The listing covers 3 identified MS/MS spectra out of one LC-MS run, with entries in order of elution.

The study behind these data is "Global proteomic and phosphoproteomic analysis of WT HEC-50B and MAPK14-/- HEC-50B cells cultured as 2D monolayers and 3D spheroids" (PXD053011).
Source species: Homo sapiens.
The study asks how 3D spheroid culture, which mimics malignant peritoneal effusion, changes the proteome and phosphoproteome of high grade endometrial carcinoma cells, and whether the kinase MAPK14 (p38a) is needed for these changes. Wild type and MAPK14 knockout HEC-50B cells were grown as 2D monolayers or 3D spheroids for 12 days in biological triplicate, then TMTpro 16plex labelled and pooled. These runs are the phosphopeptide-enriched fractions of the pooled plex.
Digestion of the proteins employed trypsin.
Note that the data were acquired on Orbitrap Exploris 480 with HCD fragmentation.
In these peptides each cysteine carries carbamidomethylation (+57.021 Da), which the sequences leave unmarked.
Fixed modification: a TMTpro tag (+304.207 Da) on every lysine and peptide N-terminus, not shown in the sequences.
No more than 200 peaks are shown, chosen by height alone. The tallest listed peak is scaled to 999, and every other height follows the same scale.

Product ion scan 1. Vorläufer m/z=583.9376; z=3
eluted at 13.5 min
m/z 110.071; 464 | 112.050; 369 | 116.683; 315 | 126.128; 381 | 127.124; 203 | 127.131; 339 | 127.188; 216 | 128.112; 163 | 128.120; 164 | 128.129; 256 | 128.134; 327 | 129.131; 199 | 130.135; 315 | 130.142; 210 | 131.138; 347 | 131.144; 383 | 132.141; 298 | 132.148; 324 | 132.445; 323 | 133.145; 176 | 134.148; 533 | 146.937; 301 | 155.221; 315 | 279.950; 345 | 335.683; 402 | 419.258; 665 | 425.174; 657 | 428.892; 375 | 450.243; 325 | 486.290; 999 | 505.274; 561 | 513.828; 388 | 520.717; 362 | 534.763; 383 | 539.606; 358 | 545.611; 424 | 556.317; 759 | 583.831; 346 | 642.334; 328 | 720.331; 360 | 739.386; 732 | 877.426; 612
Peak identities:
imm(H): 110.071
reporter: 126.128
reporter: 127.124
reporter: 127.131
reporter: 128.129
reporter: 128.134
reporter: 129.131
reporter: 130.135
reporter: 130.142
reporter: 131.138
reporter: 131.144
reporter: 132.141
reporter: 132.148
reporter: 133.145
reporter: 134.148
b3++: 335.683
b1: 419.258
y5: 505.274
b2: 556.317
y6: 642.334
y7: 739.386
Proposed sequence: NHNSSS[Phospho]PHSGVSR (prob. 0.90); or NHNS[Phospho]SSPHSGVSR (prob. 0.05); or NHNSS[Phospho]SPHSGVSR (prob. 0.05)
Mods: phosphorylation on S6; Formula: C61[13C]7H110N23[15N]2O27P; Error: -0.4 ppm; Share of listed intensity explained: 50%; Precursor neutral mass: 1748.791 Da; Order not fixed by the main ion series: S4-S6, S9-R13

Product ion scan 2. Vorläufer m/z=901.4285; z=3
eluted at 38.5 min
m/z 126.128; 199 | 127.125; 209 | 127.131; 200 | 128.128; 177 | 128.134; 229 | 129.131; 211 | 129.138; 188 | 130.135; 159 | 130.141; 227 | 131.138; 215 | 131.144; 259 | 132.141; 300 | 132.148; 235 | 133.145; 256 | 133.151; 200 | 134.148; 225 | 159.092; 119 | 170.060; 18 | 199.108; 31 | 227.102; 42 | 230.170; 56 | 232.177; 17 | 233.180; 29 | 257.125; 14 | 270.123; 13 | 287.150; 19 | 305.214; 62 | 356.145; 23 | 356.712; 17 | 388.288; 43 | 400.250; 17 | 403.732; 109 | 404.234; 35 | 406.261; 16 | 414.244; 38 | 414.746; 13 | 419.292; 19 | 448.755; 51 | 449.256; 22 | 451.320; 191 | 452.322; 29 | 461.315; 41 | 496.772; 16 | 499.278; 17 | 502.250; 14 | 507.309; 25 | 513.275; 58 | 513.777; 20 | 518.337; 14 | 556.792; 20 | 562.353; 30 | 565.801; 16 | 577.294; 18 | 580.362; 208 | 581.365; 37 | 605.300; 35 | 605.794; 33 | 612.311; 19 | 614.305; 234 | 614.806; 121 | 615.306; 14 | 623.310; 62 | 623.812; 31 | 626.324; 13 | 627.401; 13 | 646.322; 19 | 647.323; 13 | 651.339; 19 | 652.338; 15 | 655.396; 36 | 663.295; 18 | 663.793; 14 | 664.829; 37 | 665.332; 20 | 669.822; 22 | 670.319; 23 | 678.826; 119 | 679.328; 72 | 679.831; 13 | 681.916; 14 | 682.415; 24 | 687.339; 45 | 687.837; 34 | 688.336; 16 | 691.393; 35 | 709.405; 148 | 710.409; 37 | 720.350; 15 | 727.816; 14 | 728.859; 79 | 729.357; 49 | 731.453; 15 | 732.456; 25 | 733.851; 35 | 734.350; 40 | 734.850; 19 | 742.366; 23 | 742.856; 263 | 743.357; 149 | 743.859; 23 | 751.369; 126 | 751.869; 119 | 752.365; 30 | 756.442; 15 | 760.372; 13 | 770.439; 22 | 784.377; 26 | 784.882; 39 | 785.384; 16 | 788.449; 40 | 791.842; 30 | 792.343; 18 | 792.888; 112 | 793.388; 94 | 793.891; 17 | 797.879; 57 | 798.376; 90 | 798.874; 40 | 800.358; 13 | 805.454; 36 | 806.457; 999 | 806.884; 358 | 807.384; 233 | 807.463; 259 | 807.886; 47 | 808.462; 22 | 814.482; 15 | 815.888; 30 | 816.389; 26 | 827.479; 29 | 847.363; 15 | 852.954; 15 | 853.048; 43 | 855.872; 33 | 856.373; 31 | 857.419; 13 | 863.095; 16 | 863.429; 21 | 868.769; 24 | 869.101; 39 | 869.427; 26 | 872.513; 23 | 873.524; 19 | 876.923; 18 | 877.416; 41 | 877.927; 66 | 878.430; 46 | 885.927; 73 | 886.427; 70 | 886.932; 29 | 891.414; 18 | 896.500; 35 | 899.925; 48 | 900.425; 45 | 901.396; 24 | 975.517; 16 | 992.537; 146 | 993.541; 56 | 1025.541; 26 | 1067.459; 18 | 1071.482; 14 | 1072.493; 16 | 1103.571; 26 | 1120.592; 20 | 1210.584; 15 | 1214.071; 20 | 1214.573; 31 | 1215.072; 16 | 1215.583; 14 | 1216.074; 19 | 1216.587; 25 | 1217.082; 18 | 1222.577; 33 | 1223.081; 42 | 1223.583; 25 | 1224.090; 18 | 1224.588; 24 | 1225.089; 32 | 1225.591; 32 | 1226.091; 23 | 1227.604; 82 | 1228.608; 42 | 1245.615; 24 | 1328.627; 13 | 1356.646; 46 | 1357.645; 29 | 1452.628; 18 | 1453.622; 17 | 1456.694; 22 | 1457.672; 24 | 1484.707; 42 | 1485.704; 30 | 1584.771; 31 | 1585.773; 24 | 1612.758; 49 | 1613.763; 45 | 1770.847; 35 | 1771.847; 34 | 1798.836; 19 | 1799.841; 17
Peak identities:
reporter: 126.128
reporter: 127.125
reporter: 127.131
reporter: 128.128
reporter: 128.134
reporter: 129.131
reporter: 129.138
reporter: 130.135
reporter: 130.141
reporter: 131.138
reporter: 131.144
reporter: 132.141
reporter: 132.148
reporter: 133.145
reporter: 133.151
reporter: 134.148
imm(W): 159.092
internal-PE-CO: 199.108
internal-PE: 227.102
internal-QQ: 257.125
cleaved tag: 305.214
internal-PEE: 356.145
y4++: 403.732
y4++ M+1: 404.234
b5++: 414.244
b5++ M+1: 414.746
b6-H3PO4++: 448.755
b6-H3PO4++ M+1: 449.256
y1: 451.320
y1 M+1: 452.322
b1: 461.315
y5++: 496.772
b7-H3PO4++: 513.275
b7-H3PO4++ M+1: 513.777
b2: 518.337
b8-H3PO4++: 556.792
y2-H2O: 562.353
y2: 580.362
y2 M+1: 581.365
b9-H3PO4++: 614.305
b9-H3PO4++ M+1: 614.806
b9-H3PO4++ M+2: 615.306
a3: 627.401
b3: 655.396
b9++: 663.295
b9++ M+1: 663.793
b10-H3PO4++: 678.826
b10-H3PO4++ M+1: 679.328
b10-H3PO4++ M+2: 679.831
y3-H2O: 691.393
y3: 709.405
y3 M+1: 710.409
b10++: 727.816
b11-H3PO4++: 742.856
b11-H3PO4++ M+1: 743.357
b11-H3PO4++ M+2: 743.859
b4: 756.442
y4-H2O: 788.449
b11++: 791.842
b11++ M+1: 792.343
y4: 806.457
b12-H3PO4++: 806.884
b12-H3PO4++ M+1: 807.384
y4 M+1: 807.463
b12-H3PO4++ M+2: 807.886
y4 M+2: 808.462
b5: 827.479
b12-NH3++: 847.363
b12++: 855.872
b12++ M+1: 856.373
precursor-H3PO4+++: 868.769
precursor-H3PO4+++ M+1: 869.101
b6-H3PO4: 896.500
y5-NH3: 975.517
y5: 992.537
y5 M+1: 993.541
b7-H3PO4: 1025.541
y16-H3PO4++: 1072.493
y6-NH3: 1103.571
y6: 1120.592
b9-H3PO4: 1227.604
b9-H3PO4 M+1: 1228.608
b10-H3PO4: 1356.646
b10-H3PO4 M+1: 1357.645
b11-H3PO4: 1484.707
b11-H3PO4 M+1: 1485.704
b12-H3PO4: 1612.758
b12-H3PO4 M+1: 1613.763
b13-H3PO4: 1798.836
b13-H3PO4 M+1: 1799.841
Proposed sequence: RGHTAS[Phospho]ESDEQQWPEEK (prob. 0.99)
Mods: phosphorylation on S6; Formula: C99[13C]14H175N28[15N]4O42P; Error: +0.2 ppm; Share of listed intensity explained: 73%; Precursor neutral mass: 2701.264 Da; Order not fixed by the main ion series: S6-D9

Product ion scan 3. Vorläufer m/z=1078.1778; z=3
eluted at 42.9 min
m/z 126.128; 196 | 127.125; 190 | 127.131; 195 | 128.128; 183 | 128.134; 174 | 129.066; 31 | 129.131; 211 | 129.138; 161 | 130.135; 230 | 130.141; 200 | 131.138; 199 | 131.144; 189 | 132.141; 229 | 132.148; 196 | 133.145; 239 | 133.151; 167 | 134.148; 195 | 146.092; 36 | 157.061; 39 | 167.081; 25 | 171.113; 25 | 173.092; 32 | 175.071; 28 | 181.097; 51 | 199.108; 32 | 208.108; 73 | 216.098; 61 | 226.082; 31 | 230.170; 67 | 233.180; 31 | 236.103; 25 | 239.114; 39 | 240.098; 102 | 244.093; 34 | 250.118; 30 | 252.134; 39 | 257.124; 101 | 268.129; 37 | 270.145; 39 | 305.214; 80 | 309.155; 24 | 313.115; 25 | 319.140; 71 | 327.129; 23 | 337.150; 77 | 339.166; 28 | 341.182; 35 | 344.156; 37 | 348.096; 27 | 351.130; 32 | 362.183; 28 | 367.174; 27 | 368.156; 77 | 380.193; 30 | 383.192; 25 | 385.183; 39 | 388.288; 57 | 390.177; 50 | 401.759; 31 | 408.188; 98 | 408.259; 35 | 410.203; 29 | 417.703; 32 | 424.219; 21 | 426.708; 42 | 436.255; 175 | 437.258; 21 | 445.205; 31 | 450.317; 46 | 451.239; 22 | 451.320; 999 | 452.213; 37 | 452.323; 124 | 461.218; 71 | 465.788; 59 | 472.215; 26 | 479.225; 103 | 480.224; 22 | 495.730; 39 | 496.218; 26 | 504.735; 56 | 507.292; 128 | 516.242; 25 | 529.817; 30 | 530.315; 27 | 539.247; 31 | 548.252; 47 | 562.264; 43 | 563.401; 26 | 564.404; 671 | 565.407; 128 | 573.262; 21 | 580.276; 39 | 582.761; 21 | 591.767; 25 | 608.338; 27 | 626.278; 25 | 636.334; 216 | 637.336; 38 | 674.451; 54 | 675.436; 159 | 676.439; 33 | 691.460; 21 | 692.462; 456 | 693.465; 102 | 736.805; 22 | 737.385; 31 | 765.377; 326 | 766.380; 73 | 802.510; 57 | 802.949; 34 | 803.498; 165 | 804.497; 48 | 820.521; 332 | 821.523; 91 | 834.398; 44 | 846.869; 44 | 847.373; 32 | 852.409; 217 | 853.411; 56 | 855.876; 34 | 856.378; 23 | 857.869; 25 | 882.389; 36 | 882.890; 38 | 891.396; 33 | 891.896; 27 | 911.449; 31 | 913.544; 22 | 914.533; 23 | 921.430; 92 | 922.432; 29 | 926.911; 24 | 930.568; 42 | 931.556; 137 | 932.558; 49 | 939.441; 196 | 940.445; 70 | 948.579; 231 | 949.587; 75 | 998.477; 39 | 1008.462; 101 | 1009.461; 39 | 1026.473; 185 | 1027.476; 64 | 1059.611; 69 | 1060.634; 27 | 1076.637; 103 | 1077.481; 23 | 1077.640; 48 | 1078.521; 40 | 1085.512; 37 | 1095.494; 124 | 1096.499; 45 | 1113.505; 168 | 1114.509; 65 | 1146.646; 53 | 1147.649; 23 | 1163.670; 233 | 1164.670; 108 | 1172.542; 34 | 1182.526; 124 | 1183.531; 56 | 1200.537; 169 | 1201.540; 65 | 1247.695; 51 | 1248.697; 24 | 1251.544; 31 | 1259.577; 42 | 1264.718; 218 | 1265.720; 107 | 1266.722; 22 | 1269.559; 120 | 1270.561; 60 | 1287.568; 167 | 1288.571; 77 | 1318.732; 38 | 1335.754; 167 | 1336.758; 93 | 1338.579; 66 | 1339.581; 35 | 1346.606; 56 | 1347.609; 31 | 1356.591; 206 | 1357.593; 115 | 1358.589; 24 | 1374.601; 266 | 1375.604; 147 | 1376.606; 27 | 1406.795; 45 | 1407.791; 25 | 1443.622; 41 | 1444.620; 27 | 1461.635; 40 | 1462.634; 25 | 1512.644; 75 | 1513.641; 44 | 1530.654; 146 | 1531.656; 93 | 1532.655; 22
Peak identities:
reporter: 126.128
reporter: 127.125
reporter: 127.131
reporter: 128.128
reporter: 128.134
reporter: 129.131
reporter: 129.138
reporter: 130.135
reporter: 130.141
reporter: 131.138
reporter: 131.144
reporter: 132.141
reporter: 132.148
reporter: 133.145
reporter: 133.151
reporter: 134.148
internal-SS-H2O: 157.061
internal-PT-CO: 171.113
internal-TA: 173.092
internal-SS: 175.071
internal-PT-H2O: 181.097
internal-PT: 199.108
internal-SQ: 216.098
internal-PTA-H2O: 252.134
internal-QQ: 257.124
internal-PTA: 270.145
cleaved tag: 305.214
internal-PTAA: 341.182
internal-SQQ: 344.156
internal-QQQ: 385.183
a1: 408.259
b1: 436.255
b1 M+1: 437.258
internal-TSQQ: 445.205
y1: 451.320
y1 M+1: 452.323
internal-SQQQ: 472.215
b2: 507.292
y2: 564.404
y2 M+1: 565.407
a3: 608.338
b3: 636.334
b3 M+1: 637.336
y3-H2O: 674.451
y3-NH3: 675.436
y3-NH3 M+1: 676.439
y3: 692.462
y3 M+1: 693.465
a4: 737.385
b4: 765.377
b4 M+1: 766.380
y4-H2O: 802.510
y12++: 802.949
y4-NH3: 803.498
y4-NH3 M+1: 804.497
y4: 820.521
y4 M+1: 821.523
b5-H2O: 834.398
b5: 852.409
b5 M+1: 853.411
a6: 911.449
b6-H2O: 921.430
b6-H2O M+1: 922.432
y5-NH3: 931.556
y5-NH3 M+1: 932.558
b6: 939.441
b6 M+1: 940.445
y5: 948.579
y5 M+1: 949.587
a7: 998.477
b7-H2O: 1008.462
b7-H2O M+1: 1009.461
b7: 1026.473
b7 M+1: 1027.476
y6-NH3: 1059.611
a8: 1085.512
b8-H2O: 1095.494
b8-H2O M+1: 1096.499
b8: 1113.505
b8 M+1: 1114.509
y7-NH3: 1146.646
y7-NH3 M+1: 1147.649
y7: 1163.670
y7 M+1: 1164.670
a9: 1172.542
b9-H2O: 1182.526
b9-H2O M+1: 1183.531
b9: 1200.537
b9 M+1: 1201.540
y8-NH3: 1247.695
y8-NH3 M+1: 1248.697
a10: 1259.577
y8: 1264.718
y8 M+1: 1265.720
y8 M+2: 1266.722
b10-H2O: 1269.559
b10-H2O M+1: 1270.561
b10: 1287.568
b10 M+1: 1288.571
y9-NH3: 1318.732
y9: 1335.754
y9 M+1: 1336.758
a11: 1346.606
a11 M+1: 1347.609
b11-H2O: 1356.591
b11-H2O M+1: 1357.593
b11-H2O M+2: 1358.589
b11: 1374.601
b11 M+1: 1375.604
b11 M+2: 1376.606
y10: 1406.795
y10 M+1: 1407.791
b12-H2O: 1443.622
b12-H2O M+1: 1444.620
b12: 1461.635
b12 M+1: 1462.634
b13-H3PO4: 1530.654
b13-H3PO4 M+1: 1531.656
b13-H3PO4 M+2: 1532.655
Proposed sequence: MAEESSSSSSSSS[Phospho]PTAATSQQQQLK (prob. 0.95)
Mods: phosphorylation on S13; Formula: C115[13C]14H217N32[15N]4O55PS; Error: +0.5 ppm; Share of listed intensity explained: 81%; Precursor neutral mass: 3231.512 Da; Order not fixed by the main ion series: P14-T15, S19-Q20